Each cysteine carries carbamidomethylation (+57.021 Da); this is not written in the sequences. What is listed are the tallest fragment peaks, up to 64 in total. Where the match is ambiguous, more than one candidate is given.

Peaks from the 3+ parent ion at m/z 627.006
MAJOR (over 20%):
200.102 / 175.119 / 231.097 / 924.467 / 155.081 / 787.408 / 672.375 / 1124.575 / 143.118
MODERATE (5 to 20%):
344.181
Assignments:
| m/z | ion |
|---|---|
| 175.12 | y1+ |
| 200.10 | b3+ |
| 231.10 | internal-TE |
| 344.18 | internal-TEL |
| 672.38 | y6+ |
| 787.41 | y7+ |
| 924.47 | y8+ |
| 1124.58 | y10+ |
Peptide candidates:
1. AGAVTELLSLHDGQIQAR (90%)
Formula: C80H135N25O27
Monoisotopic mass: 1877.9959 Da
Cleavages seen: 6 of 17
Precursor neutral mass: 1877.996 Da
Residues the ladder does not order: A1-A3, V4-L8, S9-L10, G13-A17

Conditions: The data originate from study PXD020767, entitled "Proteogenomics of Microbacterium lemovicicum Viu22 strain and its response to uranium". Taxon: Microbacterium sp. LEw-1055. Experimental condition: strain: Viu22. The digest was prepared with trypsin. Acquisition instrument: Q Exactive HF.